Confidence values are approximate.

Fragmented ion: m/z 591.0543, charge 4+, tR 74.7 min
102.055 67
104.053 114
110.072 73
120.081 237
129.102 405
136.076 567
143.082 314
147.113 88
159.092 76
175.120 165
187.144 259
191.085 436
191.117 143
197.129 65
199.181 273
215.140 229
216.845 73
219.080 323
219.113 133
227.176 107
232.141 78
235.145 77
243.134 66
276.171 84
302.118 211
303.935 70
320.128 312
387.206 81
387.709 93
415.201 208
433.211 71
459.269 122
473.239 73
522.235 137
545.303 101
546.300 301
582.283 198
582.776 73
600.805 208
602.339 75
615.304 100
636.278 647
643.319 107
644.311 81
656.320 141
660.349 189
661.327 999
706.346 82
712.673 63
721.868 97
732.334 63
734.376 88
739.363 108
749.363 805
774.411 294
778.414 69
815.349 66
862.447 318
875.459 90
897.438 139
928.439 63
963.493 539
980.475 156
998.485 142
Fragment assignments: 102.06 is Imm-E; 110.07 is Imm-H; 136.08 is Imm-Y; 175.12 is y1; 199.18 is a2; 227.18 is b2; 615.30 is y10++; 815.35 is y6; 928.44 is y7
Shortlist:
1) LLEDKEQLYSTILSHQC[Carbamidomethyl]QR	very likely
Precursor mass error: +3.7 ppm; Bonds covered: 5 of 18; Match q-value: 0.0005; Neutral mass: 2360.188 Da

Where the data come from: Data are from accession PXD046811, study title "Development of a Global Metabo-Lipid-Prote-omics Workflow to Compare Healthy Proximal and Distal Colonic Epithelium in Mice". Species of origin: Mus musculus. Conditions of this sample: genotype: wild type; health: healthy. Proteolysis was carried out with trypsin. The instrument was Q Exactive HF-X, and the fragmentation method was HCD.